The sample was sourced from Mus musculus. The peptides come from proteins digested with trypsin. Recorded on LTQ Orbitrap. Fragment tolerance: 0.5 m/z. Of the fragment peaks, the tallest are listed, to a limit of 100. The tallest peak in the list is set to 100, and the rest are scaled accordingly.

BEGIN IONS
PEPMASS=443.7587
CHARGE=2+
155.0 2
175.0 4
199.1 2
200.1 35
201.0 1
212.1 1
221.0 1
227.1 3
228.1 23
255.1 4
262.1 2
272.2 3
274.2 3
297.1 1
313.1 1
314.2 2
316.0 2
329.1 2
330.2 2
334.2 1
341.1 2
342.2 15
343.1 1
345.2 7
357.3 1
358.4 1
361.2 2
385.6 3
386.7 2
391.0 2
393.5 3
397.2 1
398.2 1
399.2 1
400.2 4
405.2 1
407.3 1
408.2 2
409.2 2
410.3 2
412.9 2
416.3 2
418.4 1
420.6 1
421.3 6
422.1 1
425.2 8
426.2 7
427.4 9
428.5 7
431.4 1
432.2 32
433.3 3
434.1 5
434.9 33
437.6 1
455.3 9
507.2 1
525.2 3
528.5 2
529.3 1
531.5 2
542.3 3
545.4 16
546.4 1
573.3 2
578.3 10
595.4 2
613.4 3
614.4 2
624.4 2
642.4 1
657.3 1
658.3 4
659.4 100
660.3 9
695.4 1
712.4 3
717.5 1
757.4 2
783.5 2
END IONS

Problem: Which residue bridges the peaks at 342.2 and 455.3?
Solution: Gap 113.1: leucine or isoleucine (L/I), residue mass 113.1.

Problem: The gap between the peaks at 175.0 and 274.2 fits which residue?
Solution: The distance between the peaks is 99.2, which fits the residue mass of valine (V), 99.1.

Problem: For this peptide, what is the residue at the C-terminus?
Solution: Arginine, written R.

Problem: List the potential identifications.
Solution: (cam)-GLNISAVR
Conf.: 0.85
Other contenders: none

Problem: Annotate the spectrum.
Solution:
175.0 y1
200.1 a2
228.1 b2
274.2 y2
342.2 b3
345.2 y3
432.2 y4
433.3 y4 isotope
434.9 precursor-H2O++
455.3 b4
525.2 b5-NH3
542.3 b5
545.4 y5
546.4 y5 isotope
613.4 b6
659.4 y6
660.3 y6 isotope
712.4 b7

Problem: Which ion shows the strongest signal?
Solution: m/z 659.4 represents y6, namely the last 6 residues (NISAVR), charge 1+.

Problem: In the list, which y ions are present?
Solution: y1, y2, y3, y4, y5 and y6.